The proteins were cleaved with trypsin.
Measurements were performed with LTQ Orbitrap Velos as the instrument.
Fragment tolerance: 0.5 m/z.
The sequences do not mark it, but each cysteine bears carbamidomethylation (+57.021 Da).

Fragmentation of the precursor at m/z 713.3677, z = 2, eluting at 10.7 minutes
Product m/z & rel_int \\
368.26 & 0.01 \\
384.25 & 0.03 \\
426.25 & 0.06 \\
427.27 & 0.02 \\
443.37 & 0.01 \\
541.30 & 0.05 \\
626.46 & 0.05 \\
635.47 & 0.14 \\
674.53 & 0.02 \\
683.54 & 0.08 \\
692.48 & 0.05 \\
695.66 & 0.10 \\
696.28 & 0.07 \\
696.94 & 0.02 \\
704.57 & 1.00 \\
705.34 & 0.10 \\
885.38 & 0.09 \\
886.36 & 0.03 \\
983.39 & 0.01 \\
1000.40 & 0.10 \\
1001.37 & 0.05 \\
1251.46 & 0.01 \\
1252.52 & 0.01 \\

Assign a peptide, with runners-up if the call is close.
RIRDMQWHQR, 99%

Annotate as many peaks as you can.
426.25 = b3 | 427.27 = b3 isotope | 541.30 = b4 | 635.47 = y9 2+ | 704.57 = precursor-H2O 2+ | 885.38 = y6 | 886.36 = y6 isotope | 983.39 = y7-NH3 | 1000.40 = y7 | 1001.37 = y7 isotope

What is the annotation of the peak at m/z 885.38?
The identity of the m/z 885.38 peak is y6: the last 6 residues (MQWHQR), charge 1+.

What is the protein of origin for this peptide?
Beta-crystallin B2 (Crybb2, P62697), residues 189 to 198.